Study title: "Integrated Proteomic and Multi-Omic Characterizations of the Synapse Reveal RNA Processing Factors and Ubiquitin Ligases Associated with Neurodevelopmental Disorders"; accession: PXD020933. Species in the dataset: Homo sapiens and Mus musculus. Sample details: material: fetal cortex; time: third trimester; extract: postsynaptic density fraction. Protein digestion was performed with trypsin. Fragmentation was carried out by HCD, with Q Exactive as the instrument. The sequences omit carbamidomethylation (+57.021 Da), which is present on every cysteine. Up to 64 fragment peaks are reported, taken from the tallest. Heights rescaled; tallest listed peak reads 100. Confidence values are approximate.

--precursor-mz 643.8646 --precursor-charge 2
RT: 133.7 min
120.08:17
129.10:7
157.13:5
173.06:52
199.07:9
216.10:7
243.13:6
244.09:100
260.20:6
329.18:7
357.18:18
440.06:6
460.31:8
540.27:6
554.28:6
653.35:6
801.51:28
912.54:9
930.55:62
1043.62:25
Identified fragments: y2 260.20, y4 460.31, y7 801.51, y8 930.55, b2 173.06, b3 244.09, b4 357.18, y1-H2O 129.10, y8-H2O 912.54, a3 216.10, a4 329.18, int(IE) 243.13
Shortlist:
- DGAIEDIITVLK, probability 99%
Modifications: none; Formula: C57H99N13O20; Precursor mass error: +1.3 ppm; Matched intensity: 79%; Backbone bonds with an ion: 6 of 11; Neutral mass: 1285.715 Da; Order not fixed by the main ion series: D1-G2, D6-I8, T9-V10, L11-K12